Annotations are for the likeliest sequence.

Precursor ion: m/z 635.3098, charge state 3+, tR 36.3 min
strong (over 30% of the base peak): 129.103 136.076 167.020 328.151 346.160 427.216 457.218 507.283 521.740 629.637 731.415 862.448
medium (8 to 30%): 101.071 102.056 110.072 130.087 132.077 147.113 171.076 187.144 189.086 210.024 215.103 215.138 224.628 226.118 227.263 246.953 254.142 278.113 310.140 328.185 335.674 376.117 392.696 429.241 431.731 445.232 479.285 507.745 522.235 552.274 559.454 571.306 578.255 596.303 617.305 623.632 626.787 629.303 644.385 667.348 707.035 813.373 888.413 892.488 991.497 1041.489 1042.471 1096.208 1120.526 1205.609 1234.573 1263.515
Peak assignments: 102.056 imm(E) | 110.072 imm(H) | 129.103 y_1-H2O | 130.087 y_1-NH3 | 136.076 imm(Y) | 147.113 y_1 | 254.142 b_4++ | 278.113 int. YN | 335.674 b_5++ | 392.696 b_6++ | 431.731 y_7++ | 457.218 b_7++ | 479.285 a_4 | 507.283 b_4 | 521.740 b_8++ | 578.255 b_9-H2O++ | 629.303 prec-H2O+++ | 629.637 prec-NH3+++ | 644.385 y_5 | 731.415 y_6 | 813.373 b_13-H2O++ | 862.448 y_7 | 991.497 y_8 | 1042.471 b_8 | 1234.573 y_10
Candidate peptides: {"VRNHYNEEMSNLRNK": "99%"}
Modified residues: none; Share of listed intensity explained: 53%; Backbone bonds with an ion: 8 of 14; Protein's organism: Homo sapiens; Stretches of unproven order: V1-H4, N11-N14

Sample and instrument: Organism(s): Homo sapiens. The sample: material: brain; extract: sarkosyl-insoluble fraction; method: label-free LC-MS/MS, Q Exactive Plus. Enzymatic digestion was performed using trypsin. Fragmentation was done with HCD.